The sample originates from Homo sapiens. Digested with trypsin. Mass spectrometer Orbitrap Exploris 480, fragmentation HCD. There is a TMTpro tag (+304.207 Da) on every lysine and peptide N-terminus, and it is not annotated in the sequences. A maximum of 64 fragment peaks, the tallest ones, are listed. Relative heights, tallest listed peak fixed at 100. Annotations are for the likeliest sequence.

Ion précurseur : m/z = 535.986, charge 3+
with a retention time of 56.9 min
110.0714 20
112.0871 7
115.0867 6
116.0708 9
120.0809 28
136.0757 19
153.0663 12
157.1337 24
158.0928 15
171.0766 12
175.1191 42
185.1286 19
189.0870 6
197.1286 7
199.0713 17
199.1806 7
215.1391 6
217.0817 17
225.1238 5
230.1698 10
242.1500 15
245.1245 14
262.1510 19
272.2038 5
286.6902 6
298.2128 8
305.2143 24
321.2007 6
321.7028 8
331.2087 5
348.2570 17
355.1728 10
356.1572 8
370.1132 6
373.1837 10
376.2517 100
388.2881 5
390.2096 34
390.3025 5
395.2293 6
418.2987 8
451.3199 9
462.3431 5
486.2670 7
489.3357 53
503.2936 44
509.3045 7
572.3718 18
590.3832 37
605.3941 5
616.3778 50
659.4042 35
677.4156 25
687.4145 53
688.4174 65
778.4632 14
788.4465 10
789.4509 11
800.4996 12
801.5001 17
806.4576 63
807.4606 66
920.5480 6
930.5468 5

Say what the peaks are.
175.12 y1
262.15 y2
390.21 y3
503.29 y4
616.38 y5
687.41 y6
800.50 y7
376.25 b1
489.34 b2
590.38 b3
677.42 b4
806.46 b5
158.09 y1-NH3
245.12 y2-NH3
373.18 y3-NH3
486.27 y4-NH3
572.37 b3-H2O
659.40 b4-H2O
788.45 b5-H2O
348.26 a1
778.46 a5
157.13 internal IA-CO
171.08 internal TS-H2O
185.13 internal IA
189.09 internal TS
197.13 internal LT-H2O
199.07 internal SE-H2O
215.14 internal LT
217.08 internal SE
242.15 internal LQ
298.21 internal IAL
112.09 immonium R-NH3
305.21 cleaved tag
807.46 b5 isotope

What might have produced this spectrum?
ALTSEIALLQSR (confidence 99%)